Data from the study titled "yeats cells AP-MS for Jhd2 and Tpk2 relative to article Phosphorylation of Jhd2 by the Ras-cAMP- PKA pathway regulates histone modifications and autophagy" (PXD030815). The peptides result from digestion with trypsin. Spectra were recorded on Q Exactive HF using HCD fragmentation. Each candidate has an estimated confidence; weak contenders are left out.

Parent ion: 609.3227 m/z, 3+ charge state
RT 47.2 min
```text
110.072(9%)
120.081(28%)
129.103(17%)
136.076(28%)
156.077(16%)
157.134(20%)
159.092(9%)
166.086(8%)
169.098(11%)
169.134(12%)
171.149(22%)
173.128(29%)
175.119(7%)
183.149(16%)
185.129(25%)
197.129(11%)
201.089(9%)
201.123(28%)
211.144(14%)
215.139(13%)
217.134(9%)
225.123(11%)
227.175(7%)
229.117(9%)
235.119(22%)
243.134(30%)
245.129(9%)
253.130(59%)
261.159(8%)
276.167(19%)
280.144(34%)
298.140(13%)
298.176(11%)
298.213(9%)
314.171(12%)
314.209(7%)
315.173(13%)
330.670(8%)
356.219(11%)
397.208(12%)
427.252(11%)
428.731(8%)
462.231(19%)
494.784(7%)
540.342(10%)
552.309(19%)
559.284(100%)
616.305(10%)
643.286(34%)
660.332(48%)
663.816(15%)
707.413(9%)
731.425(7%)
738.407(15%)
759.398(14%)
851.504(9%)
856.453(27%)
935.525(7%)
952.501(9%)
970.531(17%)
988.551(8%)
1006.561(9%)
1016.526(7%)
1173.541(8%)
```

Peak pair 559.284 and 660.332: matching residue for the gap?
That is a gap of 101.048, so it matches threonine (T) (residue mass 101.048).

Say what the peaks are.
{"y1": 175.12, "y2": 276.17, "y4": 462.23, "y5": 559.28, "y5++": 280.14, "y6": 660.33, "y6++": 330.67, "y7": 759.40, "y8": 856.45, "y8++": 428.73, "y11": 1173.54, "b2": 185.13, "b3": 298.21, "b4": 427.25, "b5": 540.34, "b9-H2O": 952.50, "a2": 157.13, "int. PVT": 298.18, "int. LLE": 356.22}

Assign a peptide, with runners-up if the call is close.
* ALLELLDDSPVTPGETR [99%]

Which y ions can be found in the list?
y1, y2, y4, y5, y6, y7, y8 and y11.

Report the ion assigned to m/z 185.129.
What appears at m/z 185.129 is b2, namely the first 2 residues (AL), charge 1+.

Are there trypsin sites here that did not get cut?
No.

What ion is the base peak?
Ion: y5. m/z: 559.284. Corresponds to the last 5 residues (PGETR), charge 1+.